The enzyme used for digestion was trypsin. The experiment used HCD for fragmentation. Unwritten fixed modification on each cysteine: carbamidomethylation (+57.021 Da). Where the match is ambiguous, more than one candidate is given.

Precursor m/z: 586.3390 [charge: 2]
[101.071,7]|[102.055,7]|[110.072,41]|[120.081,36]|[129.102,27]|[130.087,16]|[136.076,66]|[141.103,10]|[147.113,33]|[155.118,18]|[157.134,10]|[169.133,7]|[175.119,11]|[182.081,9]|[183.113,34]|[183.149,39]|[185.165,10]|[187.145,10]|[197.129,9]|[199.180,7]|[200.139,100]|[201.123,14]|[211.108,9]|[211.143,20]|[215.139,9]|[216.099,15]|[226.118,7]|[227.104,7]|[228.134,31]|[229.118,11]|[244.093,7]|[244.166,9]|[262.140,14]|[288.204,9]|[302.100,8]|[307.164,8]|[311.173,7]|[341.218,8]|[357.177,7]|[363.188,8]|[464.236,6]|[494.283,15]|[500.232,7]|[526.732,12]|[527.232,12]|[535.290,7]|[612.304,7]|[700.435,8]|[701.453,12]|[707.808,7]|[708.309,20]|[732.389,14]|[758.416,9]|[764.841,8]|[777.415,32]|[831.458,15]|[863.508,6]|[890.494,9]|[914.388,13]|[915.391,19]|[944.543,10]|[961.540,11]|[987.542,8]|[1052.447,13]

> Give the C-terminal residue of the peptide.
K = lysine.

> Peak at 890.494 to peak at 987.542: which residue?
Between the peaks lies a gap of 97.048, matching proline (P), for which the residue mass is 97.053.

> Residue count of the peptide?
Its length is 11 residues.

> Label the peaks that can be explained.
[(147.113, "y_1 +K"), (244.166, "y_2 +P"), (535.290, "y_5 +GFS"), (777.415, "y_7 +LE"), (890.494, "y_8 +I"), (987.542, "y_9 +P"), (494.283, "y_9²⁺"), (129.102, "y_1-H2O"), (130.087, "y_1-NH3"), (157.134, "a_2"), (102.055, "imm(E)"), (120.081, "imm(F)")]

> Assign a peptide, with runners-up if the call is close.
IAPILEGFSPK [0.99]

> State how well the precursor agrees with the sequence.
Expected m/z 586.3397; deviation -1.2 ppm.

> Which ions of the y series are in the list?
y1, y2, y5, y7, y8 and y9.